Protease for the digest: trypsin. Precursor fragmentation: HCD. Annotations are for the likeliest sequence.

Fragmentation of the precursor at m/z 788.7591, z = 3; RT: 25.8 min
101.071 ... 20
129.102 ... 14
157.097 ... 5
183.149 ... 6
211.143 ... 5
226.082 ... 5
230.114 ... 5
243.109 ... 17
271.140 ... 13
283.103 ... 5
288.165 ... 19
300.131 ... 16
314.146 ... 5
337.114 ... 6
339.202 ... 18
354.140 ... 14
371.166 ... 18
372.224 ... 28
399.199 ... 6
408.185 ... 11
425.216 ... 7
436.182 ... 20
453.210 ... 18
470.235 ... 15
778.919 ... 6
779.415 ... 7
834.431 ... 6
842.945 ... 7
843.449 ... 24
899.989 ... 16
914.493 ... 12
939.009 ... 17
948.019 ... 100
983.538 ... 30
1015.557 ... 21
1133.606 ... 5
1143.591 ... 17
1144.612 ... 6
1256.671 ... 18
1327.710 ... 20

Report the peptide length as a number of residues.
23 amino acid residues.

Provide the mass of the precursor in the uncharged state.
2363.255 Da = 3 × (m/z − 1.00728).

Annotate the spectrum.
* 372.224 = y4
* 914.493 = y9
* 1015.557 = y10 +T
* 1143.591 = y11 +Q
* 1256.671 = y12 +L
* 1327.710 = y13 +A
* 778.919 = y15(2+) +TQ
* 842.945 = y16(2+) +Q
* 948.019 = y18(2+) +PL
* 983.538 = y19(2+) +A
* 157.097 = b2 +VG
* 271.140 = b3 +N
* 399.199 = b4 +Q
* 470.235 = b5 +A
* 834.431 = y16-NH3(2+)
* 939.009 = y18-H2O(2+)
* 453.210 = b5-NH3
* 129.102 = a2
* 183.149 = internal PL-CO
* 211.143 = internal PL
* 230.114 = internal QT
* 243.109 = internal NQ
* 300.131 = internal GNQ
* 314.146 = internal NQA
* 339.202 = internal PLQ
* 371.166 = internal GNQA
* 101.071 = imm(Q)
* 779.415 = y15(2+) isotope

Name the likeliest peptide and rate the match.
1) VGNQAPLQTQALQTASLRDGPAK, 99%

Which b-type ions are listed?
b2, b3, b4 and b5.

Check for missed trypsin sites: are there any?
1; cleavage was missed after R18.